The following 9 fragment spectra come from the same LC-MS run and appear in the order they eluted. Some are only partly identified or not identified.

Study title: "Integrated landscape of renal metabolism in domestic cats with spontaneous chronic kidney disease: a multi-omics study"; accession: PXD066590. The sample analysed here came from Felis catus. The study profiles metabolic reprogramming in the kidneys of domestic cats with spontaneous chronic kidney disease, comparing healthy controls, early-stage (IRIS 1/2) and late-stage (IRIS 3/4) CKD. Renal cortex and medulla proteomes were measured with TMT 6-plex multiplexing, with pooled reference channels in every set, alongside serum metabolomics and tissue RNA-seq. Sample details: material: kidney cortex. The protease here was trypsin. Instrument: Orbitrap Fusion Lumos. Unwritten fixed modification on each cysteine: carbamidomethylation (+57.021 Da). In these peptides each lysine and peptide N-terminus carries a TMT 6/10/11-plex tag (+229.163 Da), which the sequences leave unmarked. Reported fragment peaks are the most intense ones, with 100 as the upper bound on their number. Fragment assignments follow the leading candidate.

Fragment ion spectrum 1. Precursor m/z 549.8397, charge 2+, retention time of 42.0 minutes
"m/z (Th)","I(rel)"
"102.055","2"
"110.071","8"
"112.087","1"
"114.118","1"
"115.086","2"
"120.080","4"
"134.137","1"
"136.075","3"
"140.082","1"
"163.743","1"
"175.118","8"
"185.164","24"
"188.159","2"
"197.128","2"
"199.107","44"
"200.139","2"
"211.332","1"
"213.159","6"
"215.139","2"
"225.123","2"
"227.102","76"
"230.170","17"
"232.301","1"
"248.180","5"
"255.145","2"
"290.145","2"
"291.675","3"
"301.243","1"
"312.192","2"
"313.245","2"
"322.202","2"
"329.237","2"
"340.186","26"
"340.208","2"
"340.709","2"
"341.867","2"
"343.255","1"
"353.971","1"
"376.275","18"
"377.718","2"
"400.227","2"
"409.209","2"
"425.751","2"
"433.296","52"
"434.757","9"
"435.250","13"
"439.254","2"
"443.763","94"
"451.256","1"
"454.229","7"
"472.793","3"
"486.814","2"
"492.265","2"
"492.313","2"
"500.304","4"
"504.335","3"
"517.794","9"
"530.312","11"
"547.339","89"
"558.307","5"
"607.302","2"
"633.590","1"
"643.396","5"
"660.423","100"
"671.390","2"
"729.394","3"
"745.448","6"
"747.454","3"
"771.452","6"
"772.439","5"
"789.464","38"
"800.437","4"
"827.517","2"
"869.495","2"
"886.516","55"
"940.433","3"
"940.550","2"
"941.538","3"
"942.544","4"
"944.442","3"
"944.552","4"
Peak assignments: nothing assigned
First choice: unknown
Neutral mass: 1097.665 Da

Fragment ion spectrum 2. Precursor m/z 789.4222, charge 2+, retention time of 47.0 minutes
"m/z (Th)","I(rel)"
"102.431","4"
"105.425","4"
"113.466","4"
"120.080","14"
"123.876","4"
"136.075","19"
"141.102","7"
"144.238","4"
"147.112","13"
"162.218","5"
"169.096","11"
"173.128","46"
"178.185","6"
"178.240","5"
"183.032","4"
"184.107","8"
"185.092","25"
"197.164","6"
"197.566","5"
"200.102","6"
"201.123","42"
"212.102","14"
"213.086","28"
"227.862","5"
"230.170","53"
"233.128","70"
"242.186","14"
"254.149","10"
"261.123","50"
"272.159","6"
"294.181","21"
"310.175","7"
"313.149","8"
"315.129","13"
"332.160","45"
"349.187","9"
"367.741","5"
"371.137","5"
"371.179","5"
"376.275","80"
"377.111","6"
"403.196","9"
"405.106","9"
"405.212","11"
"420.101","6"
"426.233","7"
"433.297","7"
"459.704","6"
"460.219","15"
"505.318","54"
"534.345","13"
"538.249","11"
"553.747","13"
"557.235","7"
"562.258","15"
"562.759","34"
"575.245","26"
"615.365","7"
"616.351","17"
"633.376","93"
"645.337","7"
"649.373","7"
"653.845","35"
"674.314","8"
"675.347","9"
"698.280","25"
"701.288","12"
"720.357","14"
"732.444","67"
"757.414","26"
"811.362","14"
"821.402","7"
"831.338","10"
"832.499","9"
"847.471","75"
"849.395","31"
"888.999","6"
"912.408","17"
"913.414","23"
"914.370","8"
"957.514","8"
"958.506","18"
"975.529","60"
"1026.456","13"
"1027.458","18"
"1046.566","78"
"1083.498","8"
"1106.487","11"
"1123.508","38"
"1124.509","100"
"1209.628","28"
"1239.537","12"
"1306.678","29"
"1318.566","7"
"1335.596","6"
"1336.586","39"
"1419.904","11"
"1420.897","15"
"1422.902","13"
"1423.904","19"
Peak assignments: nothing assigned
First choice: unassigned
Neutral mass: 1576.830 Da

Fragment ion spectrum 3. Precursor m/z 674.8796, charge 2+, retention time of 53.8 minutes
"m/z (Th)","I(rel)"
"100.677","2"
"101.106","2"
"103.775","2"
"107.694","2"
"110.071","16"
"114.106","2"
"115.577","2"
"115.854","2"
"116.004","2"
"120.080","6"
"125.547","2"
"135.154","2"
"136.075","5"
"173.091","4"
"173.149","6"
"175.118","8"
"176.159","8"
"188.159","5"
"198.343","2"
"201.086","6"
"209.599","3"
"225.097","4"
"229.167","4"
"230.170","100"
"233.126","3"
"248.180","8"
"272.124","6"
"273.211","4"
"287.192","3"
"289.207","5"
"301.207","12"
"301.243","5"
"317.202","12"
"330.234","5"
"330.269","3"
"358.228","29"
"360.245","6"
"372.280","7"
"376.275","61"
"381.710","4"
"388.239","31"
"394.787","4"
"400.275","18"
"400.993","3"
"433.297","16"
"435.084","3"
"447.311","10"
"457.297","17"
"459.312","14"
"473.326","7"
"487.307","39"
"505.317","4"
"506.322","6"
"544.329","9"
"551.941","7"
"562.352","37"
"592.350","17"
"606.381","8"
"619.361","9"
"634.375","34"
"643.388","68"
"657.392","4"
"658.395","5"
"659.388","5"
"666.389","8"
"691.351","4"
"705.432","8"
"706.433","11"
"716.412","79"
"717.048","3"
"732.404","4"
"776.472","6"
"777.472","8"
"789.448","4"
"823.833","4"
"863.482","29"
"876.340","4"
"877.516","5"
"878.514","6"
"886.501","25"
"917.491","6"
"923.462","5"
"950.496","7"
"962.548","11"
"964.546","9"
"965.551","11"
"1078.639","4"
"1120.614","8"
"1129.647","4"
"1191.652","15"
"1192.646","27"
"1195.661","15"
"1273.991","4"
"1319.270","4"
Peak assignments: nothing assigned
First choice: none found
Neutral mass: 1347.745 Da

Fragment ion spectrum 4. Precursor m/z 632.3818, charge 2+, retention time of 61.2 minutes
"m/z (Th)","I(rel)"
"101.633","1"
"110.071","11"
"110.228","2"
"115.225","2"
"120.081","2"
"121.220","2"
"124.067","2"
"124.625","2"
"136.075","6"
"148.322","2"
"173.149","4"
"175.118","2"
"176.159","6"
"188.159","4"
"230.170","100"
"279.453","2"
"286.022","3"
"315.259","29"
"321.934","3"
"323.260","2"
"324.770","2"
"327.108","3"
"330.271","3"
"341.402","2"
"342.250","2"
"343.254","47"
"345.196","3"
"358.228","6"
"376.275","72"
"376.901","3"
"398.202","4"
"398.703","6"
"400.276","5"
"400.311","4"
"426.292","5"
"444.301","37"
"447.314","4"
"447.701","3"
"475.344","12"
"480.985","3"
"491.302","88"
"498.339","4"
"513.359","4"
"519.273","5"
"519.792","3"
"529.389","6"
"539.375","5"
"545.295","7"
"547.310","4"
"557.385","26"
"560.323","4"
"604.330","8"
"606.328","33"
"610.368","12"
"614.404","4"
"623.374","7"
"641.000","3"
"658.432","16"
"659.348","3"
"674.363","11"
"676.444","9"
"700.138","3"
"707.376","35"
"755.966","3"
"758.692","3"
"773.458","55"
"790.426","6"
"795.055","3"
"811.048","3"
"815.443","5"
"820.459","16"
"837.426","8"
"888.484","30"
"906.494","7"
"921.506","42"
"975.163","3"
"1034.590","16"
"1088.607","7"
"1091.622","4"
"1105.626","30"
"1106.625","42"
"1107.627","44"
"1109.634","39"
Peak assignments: nothing assigned
First choice: no peptide assigned
Neutral mass: 1262.749 Da

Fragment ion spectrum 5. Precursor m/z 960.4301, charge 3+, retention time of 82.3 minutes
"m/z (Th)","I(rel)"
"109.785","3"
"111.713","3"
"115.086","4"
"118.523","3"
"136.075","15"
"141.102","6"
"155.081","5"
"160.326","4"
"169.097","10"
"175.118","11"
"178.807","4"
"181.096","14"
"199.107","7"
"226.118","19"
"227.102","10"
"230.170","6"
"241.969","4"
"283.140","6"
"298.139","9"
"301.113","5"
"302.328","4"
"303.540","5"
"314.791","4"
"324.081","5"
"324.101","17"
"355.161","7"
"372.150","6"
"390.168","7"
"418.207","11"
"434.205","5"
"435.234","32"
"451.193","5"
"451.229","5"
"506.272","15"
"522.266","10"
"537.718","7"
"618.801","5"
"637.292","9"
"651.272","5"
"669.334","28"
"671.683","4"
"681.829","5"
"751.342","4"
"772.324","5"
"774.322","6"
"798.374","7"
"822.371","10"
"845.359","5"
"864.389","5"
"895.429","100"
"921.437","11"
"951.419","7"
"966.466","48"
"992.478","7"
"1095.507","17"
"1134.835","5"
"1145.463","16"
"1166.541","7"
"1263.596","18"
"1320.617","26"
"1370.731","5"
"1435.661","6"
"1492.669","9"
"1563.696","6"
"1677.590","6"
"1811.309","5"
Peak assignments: nothing assigned
First choice: unknown
Neutral mass: 2878.268 Da

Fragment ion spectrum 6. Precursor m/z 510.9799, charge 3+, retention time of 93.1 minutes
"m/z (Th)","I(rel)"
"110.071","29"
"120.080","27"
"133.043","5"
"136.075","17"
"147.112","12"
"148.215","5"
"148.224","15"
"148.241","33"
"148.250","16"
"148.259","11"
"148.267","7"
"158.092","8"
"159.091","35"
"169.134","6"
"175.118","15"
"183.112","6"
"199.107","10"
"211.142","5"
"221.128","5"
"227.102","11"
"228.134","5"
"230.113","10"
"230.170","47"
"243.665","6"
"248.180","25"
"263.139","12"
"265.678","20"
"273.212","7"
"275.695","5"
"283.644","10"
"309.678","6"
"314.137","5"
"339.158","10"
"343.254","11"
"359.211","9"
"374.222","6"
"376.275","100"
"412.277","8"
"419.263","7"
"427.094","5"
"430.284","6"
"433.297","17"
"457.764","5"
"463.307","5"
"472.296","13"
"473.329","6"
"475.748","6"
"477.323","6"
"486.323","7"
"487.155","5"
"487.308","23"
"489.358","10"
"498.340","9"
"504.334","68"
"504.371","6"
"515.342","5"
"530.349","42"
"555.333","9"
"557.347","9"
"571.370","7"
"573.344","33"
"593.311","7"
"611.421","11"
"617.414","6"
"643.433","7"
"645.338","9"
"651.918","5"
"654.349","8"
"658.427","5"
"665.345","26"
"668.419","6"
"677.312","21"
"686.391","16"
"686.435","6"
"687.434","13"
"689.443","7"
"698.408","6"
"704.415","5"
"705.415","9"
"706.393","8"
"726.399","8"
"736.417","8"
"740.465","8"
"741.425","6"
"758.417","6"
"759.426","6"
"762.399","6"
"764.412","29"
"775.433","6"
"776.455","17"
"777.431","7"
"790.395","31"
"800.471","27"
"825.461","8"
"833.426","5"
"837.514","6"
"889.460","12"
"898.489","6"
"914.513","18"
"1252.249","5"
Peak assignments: 376.275 [y1], 504.334 [y2], 617.414 [y3], 359.211 [b1], 472.296 [b2], 573.344 [b3], 800.471 [b5], 914.513 [b6], 486.323 [y2-H2O], 487.308 [y2-NH3], 555.333 [b3-H2O], 668.419 [b4-H2O], 230.170 [tag ion]
First choice: ELTLNNLQK (0.99)
Calculated monoisotopic mass: 1529.9183 Da
Precursor mass error: -0.3 ppm
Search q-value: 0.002
Organism: Felis catus
Neutral mass: 1529.918 Da

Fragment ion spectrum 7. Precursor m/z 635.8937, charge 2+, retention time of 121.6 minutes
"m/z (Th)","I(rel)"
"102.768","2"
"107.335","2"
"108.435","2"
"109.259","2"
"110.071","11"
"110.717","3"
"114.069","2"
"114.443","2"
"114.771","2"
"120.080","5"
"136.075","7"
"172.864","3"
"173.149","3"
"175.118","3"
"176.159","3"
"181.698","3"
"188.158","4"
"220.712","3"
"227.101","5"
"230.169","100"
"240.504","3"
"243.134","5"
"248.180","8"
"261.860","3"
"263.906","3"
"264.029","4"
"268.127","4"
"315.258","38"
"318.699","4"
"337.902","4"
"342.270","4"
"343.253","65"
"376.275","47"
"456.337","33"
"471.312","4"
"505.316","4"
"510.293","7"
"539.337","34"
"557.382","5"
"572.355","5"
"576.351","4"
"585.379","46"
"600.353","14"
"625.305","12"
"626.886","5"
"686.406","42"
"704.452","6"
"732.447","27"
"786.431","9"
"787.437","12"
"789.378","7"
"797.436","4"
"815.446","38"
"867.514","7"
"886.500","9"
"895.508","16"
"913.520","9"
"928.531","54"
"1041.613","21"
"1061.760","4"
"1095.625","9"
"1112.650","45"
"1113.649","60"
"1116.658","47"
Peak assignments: nothing assigned
First choice: unassigned
Neutral mass: 1269.773 Da

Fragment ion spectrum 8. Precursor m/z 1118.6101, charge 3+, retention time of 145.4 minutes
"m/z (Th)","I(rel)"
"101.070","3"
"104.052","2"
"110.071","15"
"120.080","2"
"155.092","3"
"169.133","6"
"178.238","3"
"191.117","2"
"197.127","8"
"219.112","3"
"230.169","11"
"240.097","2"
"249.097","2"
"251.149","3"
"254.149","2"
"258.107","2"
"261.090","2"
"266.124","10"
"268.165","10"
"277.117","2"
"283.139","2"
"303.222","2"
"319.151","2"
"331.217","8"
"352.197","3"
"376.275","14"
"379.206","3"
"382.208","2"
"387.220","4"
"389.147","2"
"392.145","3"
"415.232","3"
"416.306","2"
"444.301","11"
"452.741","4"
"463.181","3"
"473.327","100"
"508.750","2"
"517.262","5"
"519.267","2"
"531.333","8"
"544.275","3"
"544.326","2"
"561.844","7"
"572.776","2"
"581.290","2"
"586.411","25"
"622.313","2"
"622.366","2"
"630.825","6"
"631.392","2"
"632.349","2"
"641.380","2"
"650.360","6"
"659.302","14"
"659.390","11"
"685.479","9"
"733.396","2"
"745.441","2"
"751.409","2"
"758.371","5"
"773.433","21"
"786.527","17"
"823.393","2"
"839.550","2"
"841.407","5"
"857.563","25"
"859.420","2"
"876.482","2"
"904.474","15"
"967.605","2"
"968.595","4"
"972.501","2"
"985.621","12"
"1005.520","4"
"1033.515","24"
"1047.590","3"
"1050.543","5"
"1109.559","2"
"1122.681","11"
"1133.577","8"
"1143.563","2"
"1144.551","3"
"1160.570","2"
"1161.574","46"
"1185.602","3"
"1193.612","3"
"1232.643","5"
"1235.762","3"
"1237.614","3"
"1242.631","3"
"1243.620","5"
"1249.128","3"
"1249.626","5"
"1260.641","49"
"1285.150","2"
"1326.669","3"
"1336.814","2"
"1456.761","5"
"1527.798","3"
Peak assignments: nothing assigned
First choice: no reliable match
Neutral mass: 3352.808 Da

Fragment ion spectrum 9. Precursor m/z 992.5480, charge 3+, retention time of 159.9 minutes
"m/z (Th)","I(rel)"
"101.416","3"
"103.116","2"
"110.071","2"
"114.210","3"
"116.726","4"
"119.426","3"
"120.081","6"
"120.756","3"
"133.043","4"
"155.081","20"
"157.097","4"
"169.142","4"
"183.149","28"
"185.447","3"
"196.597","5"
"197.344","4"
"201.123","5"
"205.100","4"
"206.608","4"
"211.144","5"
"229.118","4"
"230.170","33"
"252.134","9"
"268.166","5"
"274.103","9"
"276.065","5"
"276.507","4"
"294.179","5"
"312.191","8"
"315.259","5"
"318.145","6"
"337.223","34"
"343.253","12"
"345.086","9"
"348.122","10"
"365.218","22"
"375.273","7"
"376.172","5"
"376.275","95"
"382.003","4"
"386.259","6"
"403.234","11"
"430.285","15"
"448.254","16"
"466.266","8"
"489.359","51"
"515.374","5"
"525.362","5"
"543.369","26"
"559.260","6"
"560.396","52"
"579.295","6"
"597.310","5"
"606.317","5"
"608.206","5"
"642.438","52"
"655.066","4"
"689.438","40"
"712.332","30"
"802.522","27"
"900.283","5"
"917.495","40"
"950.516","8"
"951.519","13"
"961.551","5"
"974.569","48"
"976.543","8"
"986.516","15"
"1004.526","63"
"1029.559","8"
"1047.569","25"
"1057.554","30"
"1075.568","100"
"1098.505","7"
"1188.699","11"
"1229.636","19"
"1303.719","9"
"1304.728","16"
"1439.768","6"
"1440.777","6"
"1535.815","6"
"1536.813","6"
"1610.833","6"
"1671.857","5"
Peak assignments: nothing assigned
First choice: no confident match
Neutral mass: 2974.622 Da
A peptide near this m/z would explain some peaks: LSLVCDSAPGPITMDLTGDLEALK, 3+, precursor 992.20. Ions: 376.275 [y1], 430.285 [b2], 489.359 [y2], 543.369 [b3], 560.396 [y3], 642.438 [b4], 689.438 [y4], 802.522 [y5], 917.495 [b6], 974.569 [y7], 1004.526 [b7], 1075.568 [b8], 1188.699 [y9], 1229.636 [b10], 1439.768 [b12], 1535.815 [y12], 1671.857 [b14]